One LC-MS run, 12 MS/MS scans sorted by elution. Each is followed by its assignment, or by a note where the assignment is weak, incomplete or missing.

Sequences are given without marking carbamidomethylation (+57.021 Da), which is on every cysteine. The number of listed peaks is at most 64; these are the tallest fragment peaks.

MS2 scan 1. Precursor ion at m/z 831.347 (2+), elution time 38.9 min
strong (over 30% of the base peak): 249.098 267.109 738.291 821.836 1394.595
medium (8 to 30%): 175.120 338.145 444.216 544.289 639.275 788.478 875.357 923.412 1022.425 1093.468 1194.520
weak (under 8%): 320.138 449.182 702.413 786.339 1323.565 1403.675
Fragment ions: 249.098 b2-H2O, 267.109 b2, 320.138 b3-H2O, 338.145 b3, 449.182 b4-H2O, 639.275 b6, 738.291 y6, 786.339 b7, 821.836 prec-H2O++, 875.357 y7, 923.412 b8, 1022.425 y8, 1093.468 y9, 1194.520 y10, 1323.565 y11, 1394.595 y12
Call: EHAETAFHPSCSCK selected as M+1 99%

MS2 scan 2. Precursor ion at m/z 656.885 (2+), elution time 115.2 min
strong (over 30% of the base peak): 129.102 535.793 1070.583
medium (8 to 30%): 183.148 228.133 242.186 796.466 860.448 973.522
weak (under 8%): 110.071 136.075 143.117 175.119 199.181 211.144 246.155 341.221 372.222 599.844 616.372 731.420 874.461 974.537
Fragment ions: 175.119 y1, 183.148 internal PL-CO, 211.144 internal PL, 242.186 b2, 246.155 y2, 535.793 y10++, 599.844 y11++, 616.372 y6, 860.448 y8, 973.522 y9, 1070.583 y10
Call: IKPLEDALVSAR selected as M+1 99%

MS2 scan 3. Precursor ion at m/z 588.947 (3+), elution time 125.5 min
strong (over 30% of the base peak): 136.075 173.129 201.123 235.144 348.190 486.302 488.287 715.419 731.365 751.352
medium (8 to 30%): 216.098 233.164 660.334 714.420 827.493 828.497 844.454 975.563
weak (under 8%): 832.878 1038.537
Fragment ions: 136.075 imm Y, 235.144 a2, 488.287 y4, 660.334 y6, 731.365 y7, 751.352 y14++, 832.878 y15++, 844.454 y8, 1038.537 y10
Call: VYNDSFGHLAGDEALR selected as M+1 85%

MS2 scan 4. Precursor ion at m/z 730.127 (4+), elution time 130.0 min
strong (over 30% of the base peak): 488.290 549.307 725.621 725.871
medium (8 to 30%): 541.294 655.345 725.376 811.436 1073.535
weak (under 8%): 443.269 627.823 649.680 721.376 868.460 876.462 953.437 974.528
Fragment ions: 443.269 y7++, 541.294 y14+++, 549.307 y9++, 649.680 y17+++, 655.345 y11++, 725.376 prec-H2O++++, 725.621 prec-NH3++++, 725.871 prec-NH3++++ 13C, 811.436 y14++, 953.437 b8-NH3
Call: QWLSDKPDPVEPSKPDPDIARLEQR selected as M+1 60%

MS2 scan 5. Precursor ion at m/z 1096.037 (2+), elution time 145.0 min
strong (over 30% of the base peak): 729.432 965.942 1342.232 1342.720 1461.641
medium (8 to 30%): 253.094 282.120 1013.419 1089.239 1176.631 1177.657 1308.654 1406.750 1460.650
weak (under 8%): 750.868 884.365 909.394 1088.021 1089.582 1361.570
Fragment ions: 253.094 b2, 729.432 y6, 884.365 b7, 1013.419 b8, 1361.570 b12, 1460.650 b13, 1461.641 b13 13C
Call: HDVQCMIEGPGHVPMQLIK selected as M+2 90%

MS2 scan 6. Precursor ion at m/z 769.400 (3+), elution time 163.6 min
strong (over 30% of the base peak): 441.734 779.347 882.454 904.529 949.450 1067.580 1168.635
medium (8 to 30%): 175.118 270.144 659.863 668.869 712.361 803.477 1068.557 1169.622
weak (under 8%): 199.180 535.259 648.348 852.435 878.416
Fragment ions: 175.118 y1, 441.734 y8++, 535.259 y5, 648.348 y6, 712.361 b13++, 852.435 y15++, 882.454 y8
Call: AVFGNLHSQVEQLPHLAGMTR selected as M+1 90%

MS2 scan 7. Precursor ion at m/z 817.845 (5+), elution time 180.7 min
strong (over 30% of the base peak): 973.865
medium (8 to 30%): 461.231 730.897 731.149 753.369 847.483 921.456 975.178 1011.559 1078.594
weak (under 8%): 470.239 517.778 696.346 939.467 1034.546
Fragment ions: 461.231 b10-H2O++, 470.239 b10++, 517.778 b11-H2O++, 696.346 b7, 753.369 b8, 921.456 b10-H2O, 939.467 b10, 973.865 y27+++, 1011.559 y28+++, 1034.546 b11-H2O
Call: HMVASGLGVSILPLSAVHSHHYAPGVIEVRPLTAPAPFR selected as M+1 60%

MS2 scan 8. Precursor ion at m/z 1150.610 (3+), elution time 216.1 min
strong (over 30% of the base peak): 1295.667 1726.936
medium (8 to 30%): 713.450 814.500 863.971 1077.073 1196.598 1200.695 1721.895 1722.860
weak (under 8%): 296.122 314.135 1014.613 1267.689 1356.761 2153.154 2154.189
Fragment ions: 296.122 internal PES-H2O, 314.135 internal PES, 713.450 y7, 814.500 y8, 863.971 y17++, 1014.613 y10, 1077.073 y21++, 1196.598 b11, 1200.695 y11, 1295.667 b12, 1721.895 b16, 1726.936 y17, 2153.154 y21
Call: LREVDGNNNLAVPESLPTGN[Deamidated]GVWSITPGISLVK selected as M+2 60%

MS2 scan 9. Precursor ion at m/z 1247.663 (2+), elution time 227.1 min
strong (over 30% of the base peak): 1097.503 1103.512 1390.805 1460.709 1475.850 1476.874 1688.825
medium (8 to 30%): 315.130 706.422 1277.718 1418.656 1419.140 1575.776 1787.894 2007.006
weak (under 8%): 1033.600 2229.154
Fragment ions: 706.422 b6, 1033.600 b9, 1103.512 y10, 1277.718 b11, 1390.805 b12, 1460.709 y13, 1688.825 y15, 1787.894 y16
Call: HKVELVVLDLMLPGEDGLSLCR selected as M+1 90%

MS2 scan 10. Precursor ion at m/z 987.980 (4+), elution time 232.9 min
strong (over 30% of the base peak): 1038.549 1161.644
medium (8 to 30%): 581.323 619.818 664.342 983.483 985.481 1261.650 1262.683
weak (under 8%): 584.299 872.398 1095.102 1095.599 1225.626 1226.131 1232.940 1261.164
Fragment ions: 581.323 y9++, 983.483 b8, 1161.644 y9, 1262.683 y10
Call: NHFQSLQQHWDANEMDKISEFVTPQMLEFLKR selected as M+2 50%

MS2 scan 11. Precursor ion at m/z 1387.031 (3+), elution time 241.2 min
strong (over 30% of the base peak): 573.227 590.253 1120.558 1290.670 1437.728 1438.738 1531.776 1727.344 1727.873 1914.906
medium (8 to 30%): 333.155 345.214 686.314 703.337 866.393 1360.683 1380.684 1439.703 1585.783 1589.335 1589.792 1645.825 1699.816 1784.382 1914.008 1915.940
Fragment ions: 333.155 b3, 345.214 y3, 573.227 b6-NH3, 590.253 b6, 686.314 b7-NH3, 703.337 b7, 866.393 b8, 1531.776 y28++, 1645.825 y30++, 1727.344 y31++
Call: QGFADAIYLDPLTHSKIEEVGSANFFGITADNEFITPK selected as M+3 60%

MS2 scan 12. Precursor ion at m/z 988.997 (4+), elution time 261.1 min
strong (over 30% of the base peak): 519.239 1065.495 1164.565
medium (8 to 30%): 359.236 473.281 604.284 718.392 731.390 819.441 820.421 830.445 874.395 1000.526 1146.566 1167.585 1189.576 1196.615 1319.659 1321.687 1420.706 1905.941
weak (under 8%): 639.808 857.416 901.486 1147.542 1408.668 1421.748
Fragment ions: 519.239 y5, 731.390 y7, 1319.659 y12, 1420.706 y13, 1905.941 y17
Call: AM[Oxidation]EETFGVTAAVAAAGPAAAAAVVEEQTEFNVVLVEAGDK selected as M+3 60%

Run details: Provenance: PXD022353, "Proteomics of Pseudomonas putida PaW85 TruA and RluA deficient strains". Taxon: Pseudomonas putida KT2440. The digesting enzyme was trypsin. Mass spectrometer used: LTQ Orbitrap XL.